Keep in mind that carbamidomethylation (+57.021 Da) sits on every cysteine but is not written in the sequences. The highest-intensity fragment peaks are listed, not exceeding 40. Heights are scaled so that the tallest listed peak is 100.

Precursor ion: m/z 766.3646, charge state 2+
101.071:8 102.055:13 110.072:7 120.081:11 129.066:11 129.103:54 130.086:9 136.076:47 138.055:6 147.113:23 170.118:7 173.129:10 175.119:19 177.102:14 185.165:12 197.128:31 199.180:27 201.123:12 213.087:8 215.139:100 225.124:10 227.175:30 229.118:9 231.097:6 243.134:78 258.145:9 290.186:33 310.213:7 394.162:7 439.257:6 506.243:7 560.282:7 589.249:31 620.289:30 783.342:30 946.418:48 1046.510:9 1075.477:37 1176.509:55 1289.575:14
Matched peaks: y1 +K (147.113) | y4 +TEE (506.243) | y5 +N (620.289) | y6 +Y (783.342) | y7 +Y (946.418) | y8 +E (1075.477) | y9 +T (1176.509) | y10 +I (1289.575) | b2 +EI (243.134) | y1-H2O (129.103) | y1-NH3 (130.086) | y2-H2O (258.145) | b2-H2O (225.124) | b4-H2O (439.257) | a1 (102.055) | a2 (215.139) | int II-CO (199.180) | int TE-H2O (213.087) | int II (227.175) | int TE (231.097) | int TEY (394.162) | imm Y (136.076)
Likeliest peptide: EIITEYYNTEEK
Match probability: 99%
Alternatives: none found
Formula: C68H102N14O26
Theoretical neutral mass: 1530.7090 Da
Precursor error: +3.7 ppm
Matched intensity: 72%
Bond coverage: 8 of 11
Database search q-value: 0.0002

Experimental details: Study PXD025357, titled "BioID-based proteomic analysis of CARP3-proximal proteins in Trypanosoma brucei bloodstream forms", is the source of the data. Organism(s): Trypanosoma brucei. Sample conditions: material: cells; time: bloodstream form. Proteolysis: trypsin. The mass spectrometer was Q Exactive. Multiply charged fragments may be listed at their singly charged m/z, since the data were charge-deconvoluted.